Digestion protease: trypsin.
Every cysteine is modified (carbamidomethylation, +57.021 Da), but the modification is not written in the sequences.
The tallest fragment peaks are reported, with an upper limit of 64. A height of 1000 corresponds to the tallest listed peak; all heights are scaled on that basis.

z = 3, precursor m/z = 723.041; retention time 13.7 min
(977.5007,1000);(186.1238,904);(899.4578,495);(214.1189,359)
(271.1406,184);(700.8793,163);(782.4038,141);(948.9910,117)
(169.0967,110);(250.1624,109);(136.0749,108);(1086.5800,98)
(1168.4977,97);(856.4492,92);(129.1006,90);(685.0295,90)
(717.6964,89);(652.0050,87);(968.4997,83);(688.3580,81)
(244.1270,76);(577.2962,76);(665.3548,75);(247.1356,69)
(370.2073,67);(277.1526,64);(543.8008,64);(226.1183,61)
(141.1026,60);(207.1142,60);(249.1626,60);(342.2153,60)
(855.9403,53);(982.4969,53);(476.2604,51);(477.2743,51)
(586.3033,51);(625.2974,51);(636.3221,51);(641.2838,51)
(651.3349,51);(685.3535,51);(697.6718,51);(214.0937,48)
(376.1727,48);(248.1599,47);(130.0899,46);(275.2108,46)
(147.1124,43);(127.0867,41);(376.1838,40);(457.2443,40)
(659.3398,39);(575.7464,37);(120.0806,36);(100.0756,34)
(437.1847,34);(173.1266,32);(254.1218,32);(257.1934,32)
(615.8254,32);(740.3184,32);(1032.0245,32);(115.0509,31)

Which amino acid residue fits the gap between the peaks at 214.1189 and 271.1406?
The peaks are 57.0217 apart, matching glycine (G) with residue mass 57.0215.

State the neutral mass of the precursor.
Mass (neutral) 2166.101 Da, computed as (m/z − 1.00728) × 3.

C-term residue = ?
The residue is lysine (K).

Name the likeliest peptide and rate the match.
1. NVGVSFYADKPEVTQEQKK, probability 99%

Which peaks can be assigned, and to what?
m/z 147.11: y1
m/z 275.21: y2
m/z 1086.58: y9
m/z 543.80: y9²⁺
m/z 665.35: y11²⁺
m/z 700.88: y12²⁺
m/z 782.40: y13²⁺
m/z 855.94: y14²⁺
m/z 899.46: y15²⁺
m/z 948.99: y16²⁺
m/z 977.50: y17²⁺
m/z 652.01: y17³⁺
m/z 685.03: y18³⁺
m/z 214.12: b2
m/z 271.14: b3
m/z 370.21: b4
m/z 457.24: b5
m/z 968.50: y17-H2O²⁺
m/z 586.30: b6-H2O
m/z 186.12: a2
m/z 342.22: a4
m/z 120.08: F immonium
m/z 136.07: Y immonium
m/z 856.45: y14²⁺+i